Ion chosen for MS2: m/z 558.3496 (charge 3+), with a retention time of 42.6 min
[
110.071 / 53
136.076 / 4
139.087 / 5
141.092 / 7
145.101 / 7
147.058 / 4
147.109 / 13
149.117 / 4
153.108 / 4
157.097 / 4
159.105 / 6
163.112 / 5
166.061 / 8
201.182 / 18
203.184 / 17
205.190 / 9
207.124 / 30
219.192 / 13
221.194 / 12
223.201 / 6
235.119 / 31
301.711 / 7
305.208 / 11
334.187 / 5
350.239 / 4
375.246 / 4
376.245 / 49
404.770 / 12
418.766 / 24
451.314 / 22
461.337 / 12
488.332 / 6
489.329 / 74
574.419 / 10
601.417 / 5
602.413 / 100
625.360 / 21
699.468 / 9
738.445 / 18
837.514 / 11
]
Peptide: (itraq8)-ALLPHVLC(pam)K(itraq8), highly likely, 90%
Chemical formula: C63[13C]14H133N19[15N]2O17S
Intensity explained: 72%
Observed mass: 1672.027 Da
Residues whose order the peaks leave open: none
Labelled peaks:
602.41 → b3
489.33 → b2
110.07 → imm H
376.25 → b1
235.12 → internal-PH
207.12 → internal-PH-CO
418.77 → b5^2
451.31 → y1
625.36 → y2
738.45 → y3
461.34 → a2
305.21 → intact tag
837.51 → y4
574.42 → a3
699.47 → b4
334.19 → internal-PHV

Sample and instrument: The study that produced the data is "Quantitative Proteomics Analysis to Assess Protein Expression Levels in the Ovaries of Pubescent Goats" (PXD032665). The sample was taken from Capra hircus. The sample: strain: Anhui white goat; material: ovary; itraq mix: prepubertal and pubertal ovaries. Proteins were subjected to digestion with trypsin. Instrument: Q Exactive HF.